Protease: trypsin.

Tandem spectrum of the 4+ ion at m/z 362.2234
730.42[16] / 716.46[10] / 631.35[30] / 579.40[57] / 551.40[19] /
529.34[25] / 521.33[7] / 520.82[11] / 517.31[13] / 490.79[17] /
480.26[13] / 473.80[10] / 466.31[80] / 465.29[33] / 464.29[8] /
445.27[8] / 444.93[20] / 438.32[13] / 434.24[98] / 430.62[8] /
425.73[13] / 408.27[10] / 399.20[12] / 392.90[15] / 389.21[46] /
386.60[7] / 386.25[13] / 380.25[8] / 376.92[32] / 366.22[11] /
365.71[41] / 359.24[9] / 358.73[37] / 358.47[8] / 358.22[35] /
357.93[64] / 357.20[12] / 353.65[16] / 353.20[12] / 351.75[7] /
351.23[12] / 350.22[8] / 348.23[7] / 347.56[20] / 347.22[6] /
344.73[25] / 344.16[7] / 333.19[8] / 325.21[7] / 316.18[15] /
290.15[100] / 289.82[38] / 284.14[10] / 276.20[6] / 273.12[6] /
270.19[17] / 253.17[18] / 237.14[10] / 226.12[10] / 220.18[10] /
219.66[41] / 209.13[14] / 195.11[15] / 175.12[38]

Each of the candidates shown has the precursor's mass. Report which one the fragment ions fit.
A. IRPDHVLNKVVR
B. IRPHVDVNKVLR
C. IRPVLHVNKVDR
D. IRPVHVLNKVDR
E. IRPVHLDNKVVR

Candidate C, IRPVLHVNKVDR.

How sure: 0.99
Labelled peaks:
175.12: y1
290.15: y2
389.21: y3
195.11: y3^2
517.31: y4
631.35: y5
316.18: y5^2
730.42: y6
365.71: y6^2
434.24: y7^2
490.79: y8^2
392.90: y10^3
444.93: y11^3
270.19: b2
466.31: b4
579.40: b5
716.46: b6
358.73: b6^2
408.27: b7^2
465.29: b8^2
529.34: b9^2
386.25: b10^3
273.12: y2-17
357.20: y6-17^2
425.73: y7-17^2
253.17: b2-17
350.22: b3-17
520.82: b9-17^2
438.32: a4
551.40: a5
237.14: int. HV